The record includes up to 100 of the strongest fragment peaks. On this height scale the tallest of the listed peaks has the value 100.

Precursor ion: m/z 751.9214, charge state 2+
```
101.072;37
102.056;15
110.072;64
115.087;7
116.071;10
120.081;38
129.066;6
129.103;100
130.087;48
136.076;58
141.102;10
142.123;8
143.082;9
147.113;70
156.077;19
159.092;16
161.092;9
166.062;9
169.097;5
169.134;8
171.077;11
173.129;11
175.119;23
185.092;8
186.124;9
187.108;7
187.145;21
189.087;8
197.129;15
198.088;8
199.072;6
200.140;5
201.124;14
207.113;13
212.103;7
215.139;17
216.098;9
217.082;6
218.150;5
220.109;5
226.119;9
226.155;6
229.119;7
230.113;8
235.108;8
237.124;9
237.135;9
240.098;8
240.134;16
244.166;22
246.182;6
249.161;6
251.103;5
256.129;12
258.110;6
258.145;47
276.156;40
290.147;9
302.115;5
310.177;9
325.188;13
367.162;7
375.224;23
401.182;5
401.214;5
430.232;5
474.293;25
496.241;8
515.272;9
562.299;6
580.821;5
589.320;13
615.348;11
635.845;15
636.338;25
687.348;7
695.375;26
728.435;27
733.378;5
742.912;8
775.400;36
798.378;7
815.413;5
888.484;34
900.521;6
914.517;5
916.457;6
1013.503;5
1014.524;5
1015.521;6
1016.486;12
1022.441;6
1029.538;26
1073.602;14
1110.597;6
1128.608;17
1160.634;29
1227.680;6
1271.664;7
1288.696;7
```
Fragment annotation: 101.07 is Q immonium; 102.06 is E immonium; 129.10 is y1-H2O; 130.09 is y1-NH3; 147.11 is y1; 159.09 is W immonium; 187.15 is a2; 197.13 is b2-H2O; 198.09 is internal QS-H2O; 201.12 is internal VE-CO; 212.10 is internal TQ-H2O; 215.14 is b2; 216.10 is internal QS; 229.12 is internal VE; 230.11 is internal TQ; 258.15 is y2-H2O; 276.16 is y2; 302.12 is internal WD; 325.19 is b3-H2O; 375.22 is y3; 401.18 is internal WDV; 401.21 is internal QSK[Carbamidomethyl]; 430.23 is b4; 474.29 is y4; 515.27 is b8^2; 580.82 is y9^2; 589.32 is y5; 615.35 is b5; 635.85 is y10-H2O^2; 636.34 is y10-NH3^2; 695.38 is y11^2; 728.44 is b6; 742.91 is parent-H2O^2; 775.40 is y6; 888.48 is y7; 914.52 is b7; 1029.54 is b8; 1073.60 is y8; 1110.60 is b9-H2O; 1128.61 is b9; 1160.63 is y9; 1227.68 is b10; 1271.66 is y10-NH3; 1288.70 is y10
Top candidate: LTQSK[Carbamidomethyl]IWDVVEK [fairly high]
Mods: carbamidomethylation on K5
Elemental formula: C68H111N17O21
Calculated monoisotopic mass: 1501.8140 Da
Matched intensity: 59%
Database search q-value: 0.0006
From protein: Complement C3 (C3, P01024)
Location: 611-622
Taxon: Homo sapiens
Neutral mass: 1501.828 Da
Order not fixed by the main ion series: none

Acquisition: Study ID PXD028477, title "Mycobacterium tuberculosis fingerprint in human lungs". Species in the dataset: Homo sapiens and Mycobacterium tuberculosis H37Rv. Recorded for this sample: material: exhaled breath condensate; extract: total protein, trypsin digest. Peptides were produced with trypsin as the protease. Acquisition instrument: Q Exactive HF-X.